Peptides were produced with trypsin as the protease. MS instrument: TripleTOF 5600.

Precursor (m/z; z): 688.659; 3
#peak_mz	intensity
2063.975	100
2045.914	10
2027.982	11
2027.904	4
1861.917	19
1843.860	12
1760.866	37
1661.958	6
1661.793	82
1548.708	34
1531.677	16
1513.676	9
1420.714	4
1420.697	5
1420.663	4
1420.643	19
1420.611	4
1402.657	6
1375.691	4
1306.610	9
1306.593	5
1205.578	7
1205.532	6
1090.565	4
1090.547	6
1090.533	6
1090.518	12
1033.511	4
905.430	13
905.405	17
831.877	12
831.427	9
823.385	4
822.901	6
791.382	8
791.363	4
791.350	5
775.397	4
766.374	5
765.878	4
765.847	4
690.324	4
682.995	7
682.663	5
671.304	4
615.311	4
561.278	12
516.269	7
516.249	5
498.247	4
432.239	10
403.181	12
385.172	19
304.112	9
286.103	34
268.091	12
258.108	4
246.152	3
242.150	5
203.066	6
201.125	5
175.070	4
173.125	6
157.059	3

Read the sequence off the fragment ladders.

The neutral mass calculated from the precursor m/z 688.659 and charge 3+ is 2062.955 Da.

From the C-terminus, the y series, with water plus one proton (19.018) as its origin:
y2 246.152: +227.134 = a gap (could be A + R, or L/I + N, or Q + V, in either order)
y3 432.239: +186.087 = W
y4 561.278: +129.039 = E
y5 690.324: +129.046 = E
y6 791.363: +101.039 = T
y7 905.405: +114.042 = N
y8 1033.511: +128.106 = K
y9 1090.533: +57.022 = G
y11 1306.610: +216.077 = a gap (could be D + T, or E + S, in either order)
y12 1420.643: +114.033 = N
y13 1548.708: +128.065 = Q
y14 1661.793: +113.085 = L/I
y15 1760.866: +99.073 = V
y16 1861.917: +101.051 = T
Last y ion to whole peptide (MH+): 202.05 = a gap (could be D + S, in either order)

b fragments, read from the N-terminus, starting with one proton (1.007):
b2 203.066: +202.059 = a gap (could be A + M, or D + S, in either order)
b3 304.112: +101.046 = T
b4 403.181: +99.069 = V
b5 516.269: +113.088 = L/I

Together the steps give {202.059}TVLQN{216.077}GKNTEEW{227.134}, with each open stretch written as its mass. I and L are not distinguished.

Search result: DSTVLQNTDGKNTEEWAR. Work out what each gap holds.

- DS: calculated 202.059, observed 202.059
- TD: calculated 216.075, observed 216.077
- AR: calculated 227.138, observed 227.134
Calculated mass 2062.956 Da; observed 2062.955 Da.

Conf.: firm, 99%
Identified fragments:
a2: 175.070
int(TV): 201.125
b2: 203.066
int(LQ): 242.150
y2: 246.152
b3-H2O: 286.103
b3: 304.112
b4-H2O: 385.172
b4: 403.181
y3: 432.239
b5-H2O: 498.247
b5: 516.269
y4: 561.278
parent-H2O^3+: 682.663
parent-NH3^3+: 682.995
y5: 690.324
y13-H2O^2+: 765.847
y6: 791.363
y14-NH3^2+: 822.901
y7: 905.405
y8: 1033.511
y9: 1090.533
y10: 1205.532
y11: 1306.610
y12-H2O: 1402.657
y12: 1420.643
y13-NH3: 1531.677
y13: 1548.708
y14: 1661.793
y15: 1760.866
y16-H2O: 1843.860
y16: 1861.917
parent: 2063.975